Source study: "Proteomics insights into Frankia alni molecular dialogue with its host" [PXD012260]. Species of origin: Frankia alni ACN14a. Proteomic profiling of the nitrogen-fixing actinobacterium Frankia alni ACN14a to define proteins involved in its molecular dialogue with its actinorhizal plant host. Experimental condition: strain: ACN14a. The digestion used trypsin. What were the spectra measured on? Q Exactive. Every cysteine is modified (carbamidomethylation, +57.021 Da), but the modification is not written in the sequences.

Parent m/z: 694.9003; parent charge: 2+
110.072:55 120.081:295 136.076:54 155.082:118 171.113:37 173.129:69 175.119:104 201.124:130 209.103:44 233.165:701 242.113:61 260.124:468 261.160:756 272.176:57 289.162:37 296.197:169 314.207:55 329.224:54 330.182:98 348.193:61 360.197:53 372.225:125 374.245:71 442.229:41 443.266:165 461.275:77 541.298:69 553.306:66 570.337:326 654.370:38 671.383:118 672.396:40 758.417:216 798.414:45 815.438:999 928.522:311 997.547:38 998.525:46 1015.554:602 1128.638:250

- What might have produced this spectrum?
  LFLSLGSTPIANR, confident

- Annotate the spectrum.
  120.081 is imm. F; 171.113 is int. LG; 173.129 is int. LS-CO; 175.119 is y1; 201.124 is int. LS; 233.165 is a2; 261.160 is b2; 289.162 is y2; 296.197 is int. LSL-H2O; 314.207 is int. LSL; 330.182 is int. FLS-H2O; 348.193 is int. FLS; 360.197 is y3; 374.245 is b3; 443.266 is b4-H2O; 461.275 is b4; 553.306 is y5-NH3; 570.337 is y5; 671.383 is y6; 758.417 is y7; 798.414 is y8-NH3; 815.438 is y8; 928.522 is y9; 997.547 is y10-H2O; 998.525 is y10-NH3; 1015.554 is y10; 1128.638 is y11

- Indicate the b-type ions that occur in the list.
  b2, b3 and b4.

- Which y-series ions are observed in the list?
  y1, y2, y3, y5, y6, y7, y8, y9, y10 and y11.